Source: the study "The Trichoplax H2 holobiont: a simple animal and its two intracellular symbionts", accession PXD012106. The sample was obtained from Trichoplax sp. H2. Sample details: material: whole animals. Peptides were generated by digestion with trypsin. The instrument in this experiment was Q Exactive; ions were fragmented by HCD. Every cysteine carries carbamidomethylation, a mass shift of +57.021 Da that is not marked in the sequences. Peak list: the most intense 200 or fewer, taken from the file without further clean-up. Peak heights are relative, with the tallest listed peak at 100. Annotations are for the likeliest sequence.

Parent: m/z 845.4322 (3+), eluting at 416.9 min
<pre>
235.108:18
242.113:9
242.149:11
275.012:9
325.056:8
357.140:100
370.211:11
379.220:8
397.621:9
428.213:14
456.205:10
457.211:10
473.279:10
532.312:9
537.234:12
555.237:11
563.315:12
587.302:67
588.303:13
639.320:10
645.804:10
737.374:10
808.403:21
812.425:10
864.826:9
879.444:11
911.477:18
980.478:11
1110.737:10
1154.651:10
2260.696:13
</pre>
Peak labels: 357.140 int. PGSD, 587.302 y6+, 911.477 b8+, 588.303 y6+ M+1, 242.149 b2+, 555.237 int. PTPGSD, 370.211 b3+, 812.425 b7+, 456.205 int. PGSDV, 242.113 int. PGS
Rank 1: IQQLAEEVLEFSSQFPTPGSDVI
Match probability: 0.60
Runners-up: n/a
Neutral mass: 2533.275 Da